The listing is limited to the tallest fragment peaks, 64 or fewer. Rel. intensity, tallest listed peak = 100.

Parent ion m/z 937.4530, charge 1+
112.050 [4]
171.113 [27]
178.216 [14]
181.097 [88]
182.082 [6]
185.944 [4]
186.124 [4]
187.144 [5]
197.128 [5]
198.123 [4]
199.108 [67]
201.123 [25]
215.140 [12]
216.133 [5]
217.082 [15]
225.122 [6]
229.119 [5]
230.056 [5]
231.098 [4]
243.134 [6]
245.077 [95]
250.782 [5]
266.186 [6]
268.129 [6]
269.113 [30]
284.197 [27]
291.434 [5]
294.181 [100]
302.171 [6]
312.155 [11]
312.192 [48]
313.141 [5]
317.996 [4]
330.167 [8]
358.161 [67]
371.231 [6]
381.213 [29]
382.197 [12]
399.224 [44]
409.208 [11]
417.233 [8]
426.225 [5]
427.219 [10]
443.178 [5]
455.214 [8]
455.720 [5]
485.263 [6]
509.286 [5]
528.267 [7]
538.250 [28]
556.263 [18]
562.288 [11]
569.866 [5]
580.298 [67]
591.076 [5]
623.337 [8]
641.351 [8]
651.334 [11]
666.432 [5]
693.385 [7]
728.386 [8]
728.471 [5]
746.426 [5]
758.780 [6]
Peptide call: DELPTISY (almost certain, 99%)
Modified residues: none; Chemical formula: C42H64N8O16; Theoretical neutral mass: 936.4440 Da; Precursor error: +1.8 ppm; Intensity explained: 55%; Protein match: Solute carrier family 2, facilitated glucose transporter member 2 (SLC2A2, P11168); Location: 65-72; Protein's organism: Homo sapiens; Measured neutral mass: 936.446 Da; Order not shown by the fragments: D1-E2
Fragment matches: y1 (182.08); y2 (269.11); y3 (382.20); y5 (580.30); y6 (693.39); b2 (245.08); b3 (358.16); b4 (455.21); b5 (556.26); y5-H2O (562.29); b5-H2O (538.25); b6-H2O (651.33); a2 (217.08); a3 (330.17); a4 (427.22); a5 (528.27); int(LPT-H2O) (294.18); int(TIS) (302.17); int(LPT) (312.19); int(PTIS) (399.22)

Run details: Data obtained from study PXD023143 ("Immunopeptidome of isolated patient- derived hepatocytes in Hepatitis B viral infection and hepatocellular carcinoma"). The biological source of the sample is Homo sapiens. Conditions of this sample: extract: HLA-I bound peptides (immunoprecipitation). Digestion: none; peptides measured without protease treatment. MS/MS on Orbitrap Fusion Lumos, fragmentation by HCD.